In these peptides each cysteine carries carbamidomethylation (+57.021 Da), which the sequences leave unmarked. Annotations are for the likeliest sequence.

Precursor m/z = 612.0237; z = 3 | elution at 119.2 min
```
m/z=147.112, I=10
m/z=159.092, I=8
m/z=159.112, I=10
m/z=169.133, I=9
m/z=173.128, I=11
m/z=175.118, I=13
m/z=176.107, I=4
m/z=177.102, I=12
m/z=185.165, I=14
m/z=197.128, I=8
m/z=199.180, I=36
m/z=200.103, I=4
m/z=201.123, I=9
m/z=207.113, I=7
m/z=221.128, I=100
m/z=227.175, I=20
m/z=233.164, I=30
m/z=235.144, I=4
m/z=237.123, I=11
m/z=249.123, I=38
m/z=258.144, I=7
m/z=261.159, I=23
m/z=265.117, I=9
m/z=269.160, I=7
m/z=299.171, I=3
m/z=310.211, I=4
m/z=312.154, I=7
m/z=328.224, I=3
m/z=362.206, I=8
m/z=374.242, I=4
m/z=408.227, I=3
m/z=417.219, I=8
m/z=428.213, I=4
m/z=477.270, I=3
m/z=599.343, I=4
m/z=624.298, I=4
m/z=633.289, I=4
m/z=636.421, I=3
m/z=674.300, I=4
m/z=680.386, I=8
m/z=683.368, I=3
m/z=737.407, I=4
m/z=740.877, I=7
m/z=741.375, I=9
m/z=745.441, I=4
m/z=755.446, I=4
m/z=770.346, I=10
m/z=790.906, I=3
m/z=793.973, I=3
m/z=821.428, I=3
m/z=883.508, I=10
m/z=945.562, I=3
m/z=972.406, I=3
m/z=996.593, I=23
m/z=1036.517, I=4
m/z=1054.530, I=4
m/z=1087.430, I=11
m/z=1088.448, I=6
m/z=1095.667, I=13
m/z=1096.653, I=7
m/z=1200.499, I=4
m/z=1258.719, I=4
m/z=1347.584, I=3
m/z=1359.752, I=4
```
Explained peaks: 147.112 -> y1; 599.343 -> y5; 755.446 -> y6; 883.508 -> y7; 996.593 -> y8; 1095.667 -> y9; 1258.719 -> y10; 1359.752 -> y11; 680.386 -> y11^2; 249.123 -> b2; 362.206 -> b3; 258.144 -> y2-NH3; 221.128 -> a2; 310.211 -> internal LLT-H2O; 328.224 -> internal LLT; 374.242 -> internal FLL; 477.270 -> internal LTYV
Proposed sequence: TFLLTYVLQRPNLQK, probability 0.99
Theoretical neutral mass: 1833.0513 Da
Precursor error: -1.1 ppm
Intensity explained: 39%
Backbone bonds with an ion: 10 of 14
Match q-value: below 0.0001
Protein's organism: Homo sapiens
Precursor neutral mass: 1833.049 Da
Order not shown by the fragments: T1-F2, P11-Q14

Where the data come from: Sample from Homo sapiens. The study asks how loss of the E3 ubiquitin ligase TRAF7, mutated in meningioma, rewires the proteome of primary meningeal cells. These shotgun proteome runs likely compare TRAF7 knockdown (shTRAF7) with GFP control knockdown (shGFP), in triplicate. The sample: material: primary meningeal cells; extract: tryptic digest, total proteome. Proteins were digested with trypsin. Which instrument? Q Exactive HF.